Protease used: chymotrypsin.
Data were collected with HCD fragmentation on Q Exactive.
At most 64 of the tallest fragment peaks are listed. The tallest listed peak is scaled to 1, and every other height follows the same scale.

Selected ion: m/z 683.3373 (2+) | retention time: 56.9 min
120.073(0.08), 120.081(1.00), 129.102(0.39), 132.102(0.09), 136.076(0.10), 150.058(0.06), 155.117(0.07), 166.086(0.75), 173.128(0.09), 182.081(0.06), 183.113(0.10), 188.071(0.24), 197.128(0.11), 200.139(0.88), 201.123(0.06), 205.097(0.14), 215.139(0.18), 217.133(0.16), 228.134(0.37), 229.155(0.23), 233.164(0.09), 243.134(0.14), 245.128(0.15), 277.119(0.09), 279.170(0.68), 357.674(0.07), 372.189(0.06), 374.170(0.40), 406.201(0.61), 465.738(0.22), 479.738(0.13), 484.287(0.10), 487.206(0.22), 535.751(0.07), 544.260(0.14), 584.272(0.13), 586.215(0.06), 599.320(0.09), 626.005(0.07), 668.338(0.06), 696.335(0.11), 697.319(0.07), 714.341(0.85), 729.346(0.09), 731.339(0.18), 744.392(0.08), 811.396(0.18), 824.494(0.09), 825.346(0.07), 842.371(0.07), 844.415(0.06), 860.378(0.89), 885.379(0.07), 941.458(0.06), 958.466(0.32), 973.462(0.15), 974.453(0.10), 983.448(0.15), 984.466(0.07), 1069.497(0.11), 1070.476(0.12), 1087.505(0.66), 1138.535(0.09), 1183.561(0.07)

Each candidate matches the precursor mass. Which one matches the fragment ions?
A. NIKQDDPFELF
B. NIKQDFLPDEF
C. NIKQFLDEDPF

A = NIKQDDPFELF. Matched fragment ions of the b and y series: 14 for A, 5 for B and 4 for C.

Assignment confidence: firm, 99%
Peak annotations:
* 166.086 = y1
* 279.170 = y2
* 1138.535 = y9
* 228.134 = b2
* 484.287 = b4
* 599.320 = b5
* 714.341 = b6
* 357.674 = b6++
* 811.396 = b7
* 406.201 = b7++
* 958.466 = b8
* 479.738 = b8++
* 1087.505 = b9
* 544.260 = b9++
* 696.335 = b6-H2O
* 697.319 = b6-NH3
* 1069.497 = b9-H2O
* 1070.476 = b9-NH3
* 1183.561 = b10-NH3
* 200.139 = a2
* 215.139 = EL-CO internal
* 217.133 = PF-CO internal
* 243.134 = EL internal
* 245.128 = PF internal
* 277.119 = FE internal
* 372.189 = KQD internal
* 374.170 = PFE internal
* 120.081 = F immonium